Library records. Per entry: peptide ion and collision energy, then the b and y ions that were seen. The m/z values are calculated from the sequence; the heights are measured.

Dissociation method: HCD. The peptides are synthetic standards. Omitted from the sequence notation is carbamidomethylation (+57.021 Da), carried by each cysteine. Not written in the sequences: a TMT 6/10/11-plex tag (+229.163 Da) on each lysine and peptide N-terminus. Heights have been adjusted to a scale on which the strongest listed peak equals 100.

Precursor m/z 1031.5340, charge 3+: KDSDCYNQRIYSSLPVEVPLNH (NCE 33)
156.077 <52> y1, 270.120 <49> y2, 351.731 <3> b2++, 383.204 <6> y3, 452.761 <3> b4++, 480.257 <100> y4,
579.325 <8> y5, 587.428 <6> b1, 702.455 <17> b2, 708.367 <2> y6, 813.409 <4> b9++, 869.951 <2> b10++,
904.489 <24> y8, 951.483 <3> b11++, 994.999 <3> b12++, 1038.515 <11> b13++, 1095.057 <33> b14++, 1143.583 <6> b15++,
1193.117 <16> b16++, 1257.639 <89> b17++, 1307.173 <42> b18++, 1341.651 <1> b7, 1355.699 <2> b19++, 1469.263 <8> b21++

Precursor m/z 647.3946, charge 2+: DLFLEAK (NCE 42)
345.197 <100> b1, 376.276 <25> y1, 447.313 <30> y2, 458.281 <39> b2, 576.355 <16> y3, 605.350 <38> b3,
689.440 <12> y4, 718.434 <16> b4, 836.508 <8> y5, 847.476 <15> b5, 918.513 <3> b6, 949.592 <3> y6

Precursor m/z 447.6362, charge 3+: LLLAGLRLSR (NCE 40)
175.119 <37> y1, 262.151 <13> y2, 266.172 <2> y4++, 322.714 <3> y5++, 343.254 <70> b1, 351.224 <4> y6++,
375.235 <25> y3, 386.743 <6> y7++, 443.285 <10> y8++, 456.338 <100> b2, 483.837 <6> b7++, 499.827 <23> y9++,
569.422 <44> b3, 583.895 <5> b9++, 640.460 <12> b4, 697.481 <19> b5, 701.442 <4> y6, 772.479 <7> y7,
810.565 <3> b6, 885.563 <5> y8, 998.647 <3> y9

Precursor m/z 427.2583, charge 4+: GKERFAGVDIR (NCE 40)
175.119 <54> y1, 251.653 <2> y4++, 287.192 <1> b1, 288.203 <100> y2, 310.536 <4> b4+++, 322.728 <8> b2++,
387.250 <12> b3++, 402.245 <4> b7+++, 403.230 <5> y3, 435.268 <3> b8+++, 473.610 <25> b9+++, 473.947 <20> y10+++,
502.298 <2> y4, 511.305 <2> b10+++, 559.320 <10> y5, 574.353 <4> b6++, 602.864 <4> b7++, 630.357 <4> y6,
710.417 <2> y10++, 777.425 <3> y7

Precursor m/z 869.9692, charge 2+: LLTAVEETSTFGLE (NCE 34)
148.060 <16> y1, 261.145 <24> y2, 456.338 <21> b2, 465.234 <15> y4, 557.386 <19> b3, 628.423 <54> b4,
727.492 <100> b5, 856.534 <64> b6, 985.577 <72> b7, 1086.624 <32> b8, 1274.704 <11> b10, 1478.794 <8> b12

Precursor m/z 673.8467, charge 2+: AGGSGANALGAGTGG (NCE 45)
133.061 <11> y2, 234.108 <5> y3, 291.130 <1> y4, 301.207 <15> b1, 358.229 <9> b2, 415.250 <12> b3,
502.282 <19> b4, 559.304 <62> b5, 630.341 <64> b6, 744.384 <100> b7, 815.421 <48> b8, 928.505 <6> b9,
985.526 <5> b10

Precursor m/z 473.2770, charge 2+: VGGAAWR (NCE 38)
175.119 <100> y1, 329.239 <20> b1, 361.198 <5> y2, 386.260 <5> b2, 432.235 <3> y3, 443.282 <15> b3,
514.319 <67> b4, 560.294 <4> y5, 585.356 <92> b5, 617.315 <44> y6

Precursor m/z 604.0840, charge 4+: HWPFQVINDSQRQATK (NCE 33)
184.118 <2> b1++, 277.158 <25> b2++, 325.684 <37> b3++, 367.229 <95> b1, 376.276 <39> y1, 399.218 <19> b4++,
416.764 <2> y5++, 463.248 <41> b5++, 477.323 <17> y2, 480.793 <5> y6++, 512.782 <5> b6++, 524.309 <55> y7++,
548.361 <12> y3, 553.308 <100> b2, 581.823 <17> y8++, 638.844 <74> y9++, 650.361 <3> b3, 676.419 <13> y4,
695.386 <84> y10++, 744.920 <60> y11++, 797.430 <27> b4, 808.950 <29> y12++, 882.484 <12> y13++, 925.488 <11> b5,
931.010 <3> y14++, 1024.557 <4> b6, 1047.611 <3> y7, 1162.638 <2> y8, 1276.681 <3> y9

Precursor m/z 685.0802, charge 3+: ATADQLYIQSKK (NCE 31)
301.207 <31> b1, 367.270 <7> y2++, 376.276 <35> y1, 402.255 <19> b2, 410.786 <18> y3++, 473.292 <12> b3,
474.816 <42> y4++, 531.358 <33> y5++, 588.319 <93> b4, 612.889 <38> y6++, 669.431 <14> y7++, 716.378 <59> b5,
733.461 <100> y8++, 790.974 <20> y9++, 820.566 <44> y3, 826.493 <30> y10++, 829.462 <75> b6, 839.482 <25> b11++,
877.017 <59> y11++, 992.525 <55> b7, 1061.708 <30> y5, 1105.609 <21> b8, 1224.772 <21> y6, 1233.668 <10> b9

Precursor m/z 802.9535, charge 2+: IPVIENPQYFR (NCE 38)
175.119 <10> y1, 322.187 <3> y2, 343.254 <69> b1, 440.307 <2> b2, 485.251 <3> y3, 539.375 <7> b3,
613.309 <1> y4, 631.830 <2> y10++, 652.460 <6> b4, 710.362 <16> y5, 781.502 <6> b5, 824.405 <18> y6,
895.545 <9> b6, 953.448 <8> y7, 1066.532 <10> y8, 1120.656 <1> b8, 1165.600 <5> y9, 1262.653 <100> y10

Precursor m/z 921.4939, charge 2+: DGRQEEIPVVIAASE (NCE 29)
148.060 <11> y1, 235.092 <37> y2, 306.130 <9> y3, 345.197 <20> b1, 377.167 <11> y4, 490.251 <9> y5,
529.277 <14> b7++, 577.804 <20> b8++, 627.338 <54> b9++, 676.872 <100> b10++, 733.414 <60> b11++, 768.933 <49> b12++,
785.440 <9> y8, 804.451 <23> b13++, 815.421 <3> b5, 847.967 <3> b14++, 944.464 <14> b6, 1057.548 <23> b7,
1253.669 <9> b9, 1352.737 <9> b10, 1465.821 <3> b11

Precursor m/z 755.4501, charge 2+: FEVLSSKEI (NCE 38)
377.239 <36> b1, 506.281 <100> b2, 605.350 <64> b3, 618.402 <18> y3, 625.381 <22> b7++, 689.903 <38> b8++,
705.434 <26> y4, 718.434 <46> b4, 792.466 <51> y5, 805.466 <23> b5, 892.498 <9> b6, 905.551 <36> y6,
1004.619 <25> y7, 1133.661 <19> y8

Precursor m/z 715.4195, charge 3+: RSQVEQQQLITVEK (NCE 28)
353.221 <2> y4++, 376.276 <20> y1, 386.271 <1> b1, 409.763 <1> y5++, 415.240 <9> b5++, 479.269 <8> b6++,
505.318 <39> y2, 543.299 <19> b7++, 604.387 <27> y3, 607.328 <88> b8++, 663.870 <100> b9++, 700.430 <4> b4,
705.434 <86> y4, 720.412 <76> b10++, 770.936 <22> b11++, 818.518 <36> y5, 820.470 <9> b12++, 829.473 <4> b5,
884.991 <5> b13++, 931.603 <13> y6, 957.531 <4> b6, 1059.661 <4> y7, 1085.590 <4> b7, 1213.649 <2> b8,
1326.733 <2> b9